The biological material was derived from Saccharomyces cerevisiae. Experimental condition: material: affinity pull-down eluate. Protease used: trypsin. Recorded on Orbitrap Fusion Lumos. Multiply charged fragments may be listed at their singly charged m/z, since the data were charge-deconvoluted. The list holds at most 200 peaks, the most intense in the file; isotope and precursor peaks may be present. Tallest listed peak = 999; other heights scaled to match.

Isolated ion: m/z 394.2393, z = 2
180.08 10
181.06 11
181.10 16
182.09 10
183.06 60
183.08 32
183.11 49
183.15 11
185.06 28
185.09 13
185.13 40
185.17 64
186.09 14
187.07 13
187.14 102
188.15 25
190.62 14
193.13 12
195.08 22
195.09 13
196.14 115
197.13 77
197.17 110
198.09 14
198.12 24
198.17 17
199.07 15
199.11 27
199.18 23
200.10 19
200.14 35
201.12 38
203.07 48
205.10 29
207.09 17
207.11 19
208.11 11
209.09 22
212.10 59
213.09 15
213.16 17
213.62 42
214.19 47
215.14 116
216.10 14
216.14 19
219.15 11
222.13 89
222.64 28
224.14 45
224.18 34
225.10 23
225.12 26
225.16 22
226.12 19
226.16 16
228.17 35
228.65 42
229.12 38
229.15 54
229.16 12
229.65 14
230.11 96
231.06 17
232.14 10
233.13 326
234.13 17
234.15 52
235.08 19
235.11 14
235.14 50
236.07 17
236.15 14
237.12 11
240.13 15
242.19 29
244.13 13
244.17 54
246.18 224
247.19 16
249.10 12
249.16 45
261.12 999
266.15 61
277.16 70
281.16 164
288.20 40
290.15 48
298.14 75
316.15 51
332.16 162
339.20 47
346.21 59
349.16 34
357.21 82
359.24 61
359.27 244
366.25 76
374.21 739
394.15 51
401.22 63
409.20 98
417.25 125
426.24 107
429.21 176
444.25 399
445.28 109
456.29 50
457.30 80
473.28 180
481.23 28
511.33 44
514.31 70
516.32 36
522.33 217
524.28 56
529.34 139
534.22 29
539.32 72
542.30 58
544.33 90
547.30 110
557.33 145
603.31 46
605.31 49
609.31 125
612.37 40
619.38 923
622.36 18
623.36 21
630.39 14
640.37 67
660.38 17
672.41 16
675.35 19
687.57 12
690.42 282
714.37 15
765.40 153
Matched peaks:
y2 +VK 246.18
y3 +I 359.27
y4 +Y 522.33
y5 +P 619.38
y6 +A 690.42
b3 +PAP 266.15
b4 +Y 429.21
b5 +I 542.30
y2-H2O 228.17
y2-NH3 229.15
b5-H2O 524.28
b6-H2O 623.36
a4 401.22
a5 514.31
internal-APY 332.16
internal-PYI 374.21
internal-PYIV 473.28
y2 13C 247.19
Putative peptide: PAPYIVK
Est. probability: 99%
Modified residues: none; Monoisotopic mass: 786.4640 Da; Mass error: +0.1 ppm; Backbone bonds with an ion: 5 of 6; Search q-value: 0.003; Species: Saccharomyces cerevisiae; Measured neutral mass: 786.464 Da